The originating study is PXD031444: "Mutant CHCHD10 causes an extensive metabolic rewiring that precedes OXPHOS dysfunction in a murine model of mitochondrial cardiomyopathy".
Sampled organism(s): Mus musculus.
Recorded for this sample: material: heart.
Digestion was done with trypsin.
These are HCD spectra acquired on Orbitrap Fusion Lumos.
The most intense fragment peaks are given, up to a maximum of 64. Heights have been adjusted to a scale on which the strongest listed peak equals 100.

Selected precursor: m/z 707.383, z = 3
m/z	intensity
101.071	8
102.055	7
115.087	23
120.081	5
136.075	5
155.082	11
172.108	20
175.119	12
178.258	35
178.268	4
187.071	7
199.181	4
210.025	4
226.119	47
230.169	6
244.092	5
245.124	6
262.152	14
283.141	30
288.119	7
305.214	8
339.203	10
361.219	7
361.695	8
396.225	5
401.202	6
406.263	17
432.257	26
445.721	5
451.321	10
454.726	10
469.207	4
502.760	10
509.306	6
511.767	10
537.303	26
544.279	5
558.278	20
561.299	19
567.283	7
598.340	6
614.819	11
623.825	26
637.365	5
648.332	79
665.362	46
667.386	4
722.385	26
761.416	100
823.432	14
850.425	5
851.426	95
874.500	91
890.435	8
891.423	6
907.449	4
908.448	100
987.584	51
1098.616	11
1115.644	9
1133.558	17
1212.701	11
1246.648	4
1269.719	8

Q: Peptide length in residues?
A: Number of residues: 17.

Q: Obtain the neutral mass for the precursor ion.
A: In daltons, 2119.127, from (m/z − 1.00728) × 3.

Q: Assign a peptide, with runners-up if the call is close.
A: (tmtpro)-TMQGEGPQLLLSEAVSR
Reliability: 0.99

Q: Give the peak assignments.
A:
- 101.071: immonium Q
- 102.055: immonium E
- 155.082: internal-GP
- 172.108: y3-H2O²⁺
- 175.119: y1
- 187.071: internal-GE
- 226.119: internal-PQ
- 244.092: internal-GEG
- 245.124: y2-NH3
- 262.152: y2
- 283.141: internal-GPQ
- 288.119: internal-SEA
- 305.214: cleaved tag
- 339.203: internal-PQL
- 361.219: y3
- 396.225: internal-GPQL
- 401.202: internal-LSEA
- 406.263: b1
- 432.257: y4
- 509.306: a2
- 537.303: b2
- 544.279: y5-NH3
- 561.299: y5
- 598.340: y11-NH3²⁺
- 637.365: a3
- 648.332: y6
- 665.362: b3
- 722.385: b4
- 761.416: y7
- 823.432: a5
- 851.426: b5
- 874.500: y8
- 890.435: b6-H2O
- 891.423: b6-NH3
- 908.448: b6
- 987.584: y9
- 1098.616: y10-NH3
- 1115.644: y10
- 1133.558: b8
- 1212.701: y11
- 1246.648: b9
- 1269.719: y12

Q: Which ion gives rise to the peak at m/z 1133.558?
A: The peak at m/z 1133.558 belongs to b8, i.e. the first 8 residues (TMQGEGPQ), charge 1+.

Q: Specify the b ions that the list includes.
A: b1, b2, b3, b4, b5, b6, b8 and b9.